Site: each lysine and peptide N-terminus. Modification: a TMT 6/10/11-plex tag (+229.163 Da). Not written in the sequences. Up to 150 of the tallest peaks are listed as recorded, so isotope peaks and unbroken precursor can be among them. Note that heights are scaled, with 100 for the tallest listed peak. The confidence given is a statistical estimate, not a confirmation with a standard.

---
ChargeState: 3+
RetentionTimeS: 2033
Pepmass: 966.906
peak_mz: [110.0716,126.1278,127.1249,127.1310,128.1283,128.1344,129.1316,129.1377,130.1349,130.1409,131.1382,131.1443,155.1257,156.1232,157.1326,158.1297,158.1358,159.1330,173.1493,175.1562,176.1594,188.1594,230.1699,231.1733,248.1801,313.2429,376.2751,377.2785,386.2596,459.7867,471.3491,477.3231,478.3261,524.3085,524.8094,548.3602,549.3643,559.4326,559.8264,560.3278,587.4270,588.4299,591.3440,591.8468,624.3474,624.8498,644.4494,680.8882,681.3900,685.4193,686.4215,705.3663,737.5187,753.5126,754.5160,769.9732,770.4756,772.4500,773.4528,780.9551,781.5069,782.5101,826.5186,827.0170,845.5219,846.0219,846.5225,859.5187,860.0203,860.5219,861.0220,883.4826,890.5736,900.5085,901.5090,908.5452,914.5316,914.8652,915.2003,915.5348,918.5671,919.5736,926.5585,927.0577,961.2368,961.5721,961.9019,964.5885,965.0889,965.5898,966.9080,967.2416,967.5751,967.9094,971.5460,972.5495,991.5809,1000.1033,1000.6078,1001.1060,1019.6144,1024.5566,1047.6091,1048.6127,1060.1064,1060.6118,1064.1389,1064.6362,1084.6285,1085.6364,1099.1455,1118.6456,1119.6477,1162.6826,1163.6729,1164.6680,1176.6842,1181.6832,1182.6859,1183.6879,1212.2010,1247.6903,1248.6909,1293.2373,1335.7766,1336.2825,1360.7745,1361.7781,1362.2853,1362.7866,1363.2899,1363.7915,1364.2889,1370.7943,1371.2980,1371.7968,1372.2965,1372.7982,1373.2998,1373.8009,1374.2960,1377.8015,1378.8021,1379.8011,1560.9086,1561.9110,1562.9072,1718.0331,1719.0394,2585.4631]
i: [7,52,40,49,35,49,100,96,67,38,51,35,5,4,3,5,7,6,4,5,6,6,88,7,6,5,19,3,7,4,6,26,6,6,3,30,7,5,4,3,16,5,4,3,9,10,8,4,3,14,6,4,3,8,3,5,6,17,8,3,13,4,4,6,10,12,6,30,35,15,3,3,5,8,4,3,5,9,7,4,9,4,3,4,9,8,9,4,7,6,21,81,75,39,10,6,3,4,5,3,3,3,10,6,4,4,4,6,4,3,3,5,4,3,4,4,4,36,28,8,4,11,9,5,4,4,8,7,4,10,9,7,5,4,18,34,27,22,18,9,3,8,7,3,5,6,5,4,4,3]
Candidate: KGHHEAELKPLAQSHATK (near certain, 99%)
Modifications: only the fixed ones | Molecular formula: C118[13C]16H220N32[15N]4O34 | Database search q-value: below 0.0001 | Protein's organism: Equus caballus
Matched peaks: 129.1316 is reporter ion; 129.1377 is reporter ion; 230.1699 is tag ion; 130.1349 is reporter ion; 126.1278 is reporter ion; 131.1382 is reporter ion; 128.1344 is reporter ion; 127.1310 is reporter ion; 127.1249 is reporter ion; 130.1409 is reporter ion; 1181.6832 is y(9); 128.1283 is reporter ion; 131.1443 is reporter ion; 860.0203 is b(9)^2+ isotope; 548.3602 is y(3); 859.5187 is b(9)^2+; 1182.6859 is y(9) isotope; 477.3231 is y(2); 966.9080 is p^3+; 376.2751 is y(1); 772.4500 is y(5); 587.4270 is b(1); 860.5219 is b(9)^2+ 2nd isotope; 685.4193 is y(4); 781.5069 is b(3); 1247.6903 is b(7); 1362.7866 is b(8) 2nd isotope; 971.5460 is y(7); 624.8498 is b(7)^2+ isotope; 1047.6091 is b(5); 961.2368 is p-NH3^3+; 918.5671 is b(4); 961.9019 is p-NH3^3+ 2nd isotope; 1248.6909 is b(7) isotope; 624.3474 is b(7)^2+; 961.5721 is p-NH3^3+ isotope; 1360.7745 is b(8); 644.4494 is b(2); 753.5126 is a(3); 900.5085 is y(6); 1183.6879 is y(9) 2nd isotope; 773.4528 is y(5) isotope; 110.0716 is immonium H; 965.0889 is b(11)^2+ isotope; 1361.7781 is b(8) isotope; 231.1733 is tag ion isotope; 549.3643 is y(3) isotope; 1363.7915 is b(8) 3rd isotope; 1048.6127 is b(5) isotope; 686.4215 is y(4) isotope; 1064.6362 is b(13)^2+ isotope; 524.3085 is b(5)^2+; 471.3491 is LK internal; 770.4756 is y(10)^2+ isotope; 827.0170 is y(11)^2+ isotope; 965.5898 is b(11)^2+ 2nd isotope; 478.3261 is y(2) isotope; 972.5495 is y(7) isotope; 559.4326 is a(1); 769.9732 is y(10)^2+; 1000.6078 is b(12)^2+ isotope; 1118.6456 is b(6); 890.5736 is a(4); 588.4299 is b(1) isotope; 964.5885 is b(11)^2+; 1719.0394 is b(9) isotope; 919.5736 is b(4) isotope; 782.5101 is b(3) isotope; 1163.6729 is y(9)-H2O; 559.8264 is b(6)^2+; 1000.1033 is b(12)^2+; 591.3440 is y(9)^2+; 1119.6477 is b(6) isotope; 826.5186 is y(11)^2+; 927.0577 is y(13)^2+ isotope; 1718.0331 is b(9); 680.8882 is b(8)^2+; 1084.6285 is y(8); 459.7867 is b(4)^2+; 901.5090 is y(6) isotope; 1164.6680 is y(9)-H2O isotope; 1064.1389 is b(13)^2+; 883.4826 is y(6)-NH3; 926.5585 is y(13)^2+; 681.3900 is b(8)^2+ isotope; 377.2785 is y(1) isotope; 1001.1060 is b(12)^2+ 2nd isotope; 591.8468 is y(9)^2+ isotope; 754.5160 is a(3) isotope; 524.8094 is b(5)^2+ isotope; 1085.6364 is y(8) isotope; 1019.6144 is a(5); 861.0220 is b(9)^2+ 3rd isotope; 1099.1455 is b(14)-NH3^2+; 560.3278 is b(6)^2+ isotope

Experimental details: Organism of origin: Equus caballus. The study asks which muscle proteins and pathways underlie susceptibility to recurrent exertional rhabdomyolysis in Thoroughbred racehorses. Gluteus medius biopsies from race-trained mares taken after exercise were compared between healthy controls and RER-susceptible horses (between episodes) by TMT-labelled quantitative proteomics; dantrolene-treated susceptible horses were studied by RNA-seq. The single deposited run is a merged TMT11 multiplex containing all samples. The sample: strain: Thoroughbred; material: gluteus medius muscle; mixed groups: 5 RER-susceptible and 5 control horses in one TMT11 multiplex. Proteins were subjected to digestion with trypsin. Acquisition was done on Q Exactive HF.